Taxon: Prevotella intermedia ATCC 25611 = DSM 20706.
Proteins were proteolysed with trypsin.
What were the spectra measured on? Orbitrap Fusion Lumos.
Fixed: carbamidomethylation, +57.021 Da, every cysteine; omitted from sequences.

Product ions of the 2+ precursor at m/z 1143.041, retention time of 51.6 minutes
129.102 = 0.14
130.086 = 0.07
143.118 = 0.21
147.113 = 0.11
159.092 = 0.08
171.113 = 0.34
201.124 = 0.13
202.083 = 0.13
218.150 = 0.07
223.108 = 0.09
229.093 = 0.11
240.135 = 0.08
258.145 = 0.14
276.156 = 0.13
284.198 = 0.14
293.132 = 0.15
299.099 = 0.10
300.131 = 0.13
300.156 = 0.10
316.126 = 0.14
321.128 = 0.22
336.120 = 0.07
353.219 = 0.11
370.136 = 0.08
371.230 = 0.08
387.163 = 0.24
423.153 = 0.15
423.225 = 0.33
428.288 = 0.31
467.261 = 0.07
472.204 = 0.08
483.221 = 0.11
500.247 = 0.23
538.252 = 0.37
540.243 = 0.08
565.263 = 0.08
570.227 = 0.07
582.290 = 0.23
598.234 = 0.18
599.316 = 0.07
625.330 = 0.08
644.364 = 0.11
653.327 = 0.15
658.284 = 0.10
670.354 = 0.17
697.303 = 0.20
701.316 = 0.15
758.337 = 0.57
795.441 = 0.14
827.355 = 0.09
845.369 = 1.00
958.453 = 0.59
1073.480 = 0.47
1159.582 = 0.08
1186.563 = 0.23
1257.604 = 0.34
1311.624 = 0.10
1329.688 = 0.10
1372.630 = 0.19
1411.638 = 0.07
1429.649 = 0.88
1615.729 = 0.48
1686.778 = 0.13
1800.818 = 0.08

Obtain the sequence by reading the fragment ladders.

Charge 2+ and m/z 1143.041 put the neutral mass of the precursor at 2284.067 Da.

Take water plus a proton (19.018) as the start and read the y series from the C-terminus:
y1 147.113: +128.095 = K
y2 276.156: +129.043 = E
y3 423.225: +147.069 = F
y4 538.252: +115.027 = D
y5 701.316: +163.064 = Y
y6 758.337: +57.021 = G
y7 845.369: +87.032 = S
y8 958.453: +113.084 = L/I
y9 1073.480: +115.027 = D
y10 1186.563: +113.083 = L/I
y11 1257.604: +71.041 = A
y12 1372.630: +115.026 = D
y13 1429.649: +57.019 = G
y14 1615.729: +186.080 = W
y15 1686.778: +71.049 = A
y16 1800.818: +114.040 = N
Final y -> MH+: 484.26 = a stretch that the mass alone does not identify

b series, read from the N-terminus, starting from a proton (1.007):
b2 171.113: +170.106 = possibly A + V, or G + L/I
b3 284.198: +113.085 = L/I
b4 371.230: +87.032 = S
b6 599.316: +228.086 = possibly M + P, or N + N
b7 670.354: +71.038 = A

The complement of y 1800.818 lies 114.03 from b 371.230: N

What the steps support is <gap 170.106>LSNNAWGDALDLSGYDFEK; they leave the rest open. Any L could be I.

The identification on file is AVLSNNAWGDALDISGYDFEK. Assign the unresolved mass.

170.106 = AV (calculated 170.106)
Whole peptide: calculated 2284.065 Da, measured 2284.067.

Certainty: near certain
Matched peaks: 129.102 y1-H2O, 130.086 y1-NH3, 143.118 a2, 147.113 y1, 159.092 immonium W, 171.113 b2, 201.124 internal LS, 202.083 internal SN, 229.093 internal NN, 258.145 y2-H2O, 276.156 y2, 284.198 b3, 300.131 internal NNA, 316.126 internal SNN, 336.120 internal GYD, 353.219 b4-H2O, 371.230 b4, 387.163 internal SNNA, 423.153 internal SGYD, 423.225 y3, 467.261 b5-H2O, 538.252 y4, 582.290 b6-NH3, 599.316 b6, 653.327 b7-NH3, 670.354 b7, 701.316 y5, 758.337 y6, 827.355 y7-H2O, 845.369 y7, 958.453 y8, 1073.480 y9, 1186.563 y10, 1257.604 y11, 1372.630 y12, 1411.638 y13-H2O, 1429.649 y13, 1615.729 y14, 1686.778 y15, 1800.818 y16
Apparently also in the isolation window: EIGVNLESLAVQNCISEPLAK [z=2] - 218.150 y2, 300.156 b3, 428.288 y4, 644.364 y6, 1159.582 y10, 1329.688 y12